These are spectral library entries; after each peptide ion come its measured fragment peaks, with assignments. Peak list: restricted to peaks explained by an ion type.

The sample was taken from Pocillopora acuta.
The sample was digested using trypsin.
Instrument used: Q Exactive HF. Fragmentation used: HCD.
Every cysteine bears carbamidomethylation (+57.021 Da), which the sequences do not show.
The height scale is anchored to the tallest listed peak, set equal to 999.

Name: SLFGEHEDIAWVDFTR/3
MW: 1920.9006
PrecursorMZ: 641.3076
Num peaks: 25
157.133 184 internal IA-CO
159.092 999 imm(W)
173.128 845 a(2)
175.119 262 y(1)
185.128 142 internal IA
201.123 318 b(2)
217.081 93 internal ED-CO
245.076 96 internal ED
249.122 220 internal FT
423.236 500 y(3)
538.262 721 y(4)
637.330 724 y(5)
694.832 99 y(11)++
800.352 97 b(7)
823.409 589 y(6)
861.392 140 y(14)++
861.898 224 y(14)++ isotope
894.448 285 y(7)
915.377 387 b(8)
1000.473 126 a(9)
1007.526 107 y(8)
1028.466 250 b(9)
1099.505 374 b(10)
1122.560 146 y(9)
1251.591 130 y(10)
Conf.: 99%

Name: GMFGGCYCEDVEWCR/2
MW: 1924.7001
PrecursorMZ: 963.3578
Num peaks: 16
133.043 157 imm(C(cam))
136.076 705 imm(Y)
161.075 149 a(2)
175.119 548 y(1)
189.069 141 b(2)
262.117 159 internal FGG
275.081 164 internal GGC
335.150 357 y(2)
521.228 640 y(3)
650.269 540 y(4)
749.338 502 y(5)
1153.440 999 y(8)
1316.502 910 y(9)
1476.540 262 y(10)
1533.561 313 y(11)
1590.575 545 y(12)
Conf.: 99%

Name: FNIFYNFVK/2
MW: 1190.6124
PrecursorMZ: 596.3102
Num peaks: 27
84.081 168 imm(K-NH3)
86.097 829 imm(L/I)
87.056 53 imm(N)
120.081 999 imm(F)
129.102 229 y(1)-H2O
130.087 82 y(1)-NH3
136.076 171 imm(Y)
147.113 154 y(1)
200.139 73 internal NI-CO
228.134 48 internal NI
233.165 53 internal IF-CO
234.123 103 a(2)
245.093 128 b(2)-NH3
246.181 58 y(2)
254.150 58 y(4)++
261.160 61 internal IF
262.118 481 b(2)
278.113 83 internal YN
361.186 40 internal NFV
375.202 51 b(3)
393.250 68 y(3)
425.181 167 internal FYN
507.295 69 y(4)
572.251 55 internal FYNF
670.357 178 y(5)
817.423 216 y(6)
930.507 100 y(7)
Conf.: 90%

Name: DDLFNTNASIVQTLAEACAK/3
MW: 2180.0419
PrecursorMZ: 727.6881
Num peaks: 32
157.133 106 internal LA-CO
185.128 82 internal LA
187.144 130 internal TL-CO
201.088 82 internal AE
201.123 152 y(2)-NH3
203.066 83 a(2)
215.139 121 internal TL
216.098 136 internal NT
218.150 78 y(2)
228.134 213 internal VQ
231.061 248 b(2)
316.151 115 a(3)
344.145 433 b(3)
378.180 245 y(3)
449.218 385 y(4)
487.246 152 y(9)-H2O++
491.211 89 b(4)
560.244 79 y(5)-H2O
578.260 382 y(5)
649.297 999 y(6)
762.381 435 y(7)
863.429 647 y(8)
874.349 100 b(8)-NH3
891.379 142 b(8)
960.401 142 b(9)-H2O
961.383 113 b(9)-NH3
973.483 138 y(9)-H2O
974.464 290 y(9)-NH3
991.488 392 y(9)
1072.536 163 y(10)-H2O
1090.553 233 y(10)
1290.661 83 y(12)
Conf.: 99%

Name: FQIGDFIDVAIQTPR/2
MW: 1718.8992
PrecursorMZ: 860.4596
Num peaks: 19
120.081 999 imm(F)
171.113 83 internal IG
175.119 240 y(1)
242.150 86 internal QI
259.109 129 b(2)-NH3
272.172 95 y(2)
276.134 640 b(2)
286.141 78 internal IGD
373.223 67 y(3)
501.281 103 y(4)
614.368 98 y(5)
685.404 196 y(6)
784.472 215 y(7)
899.494 361 y(8)
1012.581 213 y(9)
1159.649 182 y(10)
1274.673 116 y(11)
1331.697 432 y(12)
1444.777 313 y(13)
Conf.: 99%

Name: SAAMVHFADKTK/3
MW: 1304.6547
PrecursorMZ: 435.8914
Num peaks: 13
110.071 369 imm(H)
120.080 314 imm(F)
129.102 765 y(1)-H2O
130.086 218 y(1)-NH3
131.081 999 a(2)
147.113 232 y(1)
159.076 391 b(2)
203.085 172 internal AM
248.161 178 y(2)
423.727 432 y(7)++
473.262 146 y(8)++
574.299 348 y(10)++
846.441 266 y(7)
Conf.: 99%